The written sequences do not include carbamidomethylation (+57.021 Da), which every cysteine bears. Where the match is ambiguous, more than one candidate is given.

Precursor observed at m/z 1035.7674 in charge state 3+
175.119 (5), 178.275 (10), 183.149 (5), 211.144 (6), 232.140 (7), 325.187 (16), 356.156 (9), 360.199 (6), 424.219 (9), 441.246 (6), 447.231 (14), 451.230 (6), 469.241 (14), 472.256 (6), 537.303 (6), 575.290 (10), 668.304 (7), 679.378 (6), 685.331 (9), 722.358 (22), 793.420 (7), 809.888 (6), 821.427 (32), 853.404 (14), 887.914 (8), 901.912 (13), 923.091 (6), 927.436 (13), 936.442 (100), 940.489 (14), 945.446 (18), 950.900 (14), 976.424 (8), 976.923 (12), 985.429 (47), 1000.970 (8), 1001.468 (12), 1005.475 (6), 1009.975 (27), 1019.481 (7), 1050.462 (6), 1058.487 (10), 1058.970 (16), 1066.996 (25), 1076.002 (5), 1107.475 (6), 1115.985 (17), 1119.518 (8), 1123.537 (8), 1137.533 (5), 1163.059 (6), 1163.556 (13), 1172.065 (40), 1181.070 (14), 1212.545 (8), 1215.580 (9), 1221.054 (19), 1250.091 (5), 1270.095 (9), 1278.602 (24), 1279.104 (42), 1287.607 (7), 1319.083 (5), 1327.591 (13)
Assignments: 175.12 is y1; 232.14 is y2; 360.20 is y3; 447.23 is y4; 575.29 is y5; 722.36 is y6; 821.43 is y7; 1005.48 is y9-H3PO4; 1119.52 is y10-H3PO4; 809.89 is y14-H3PO4++; 853.40 is y15-H3PO4++; 985.43 is y17-H3PO4++; 1058.97 is y18-H3PO4++; 1115.99 is y19-H3PO4++; 1221.05 is y21-H3PO4++; 469.24 is b6-H3PO4; 679.38 is b8-H3PO4; 793.42 is b9-H3PO4; 940.49 is b10-H3PO4; 183.15 is internal-PL-CO; 211.14 is internal-PL; 325.19 is internal-PLN; 472.26 is internal-PLNF
Call: AAIGSS(ph)PLNFPS(ph)SSQRQNS(ph)DVFQSQGR
Est. probability: 50%
Competing matches: AAIGSS(ph)PLNFPS(ph)SS(ph)QRQNSDVFQSQGR [20%]; AAIGS(ph)SPLNFPS(ph)SSQRQNS(ph)DVFQSQGR [15%]; AAIGS(ph)SPLNFPS(ph)SS(ph)QRQNSDVFQSQGR [5%]; something else [10%]
Protein match: DNA replication licensing factor MCM4 (MCM4, P30665)
Residues: 64-90
Organism: Saccharomyces cerevisiae
Measured neutral mass: 3104.280 Da

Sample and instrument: Sampled organism(s): Saccharomyces cerevisiae. Sample details: run type: fraction series; material: purified MCM2-7 double hexamer-Sld3/Sld7 protein complex; treatment: BS3 crosslinking; dose: 5 mM BS3; extract: tryptic peptides, size exclusion enriched crosslinked peptides; fraction: SEC fraction 10. The proteins underwent trypsin digestion. The instrument used was Orbitrap Fusion Lumos.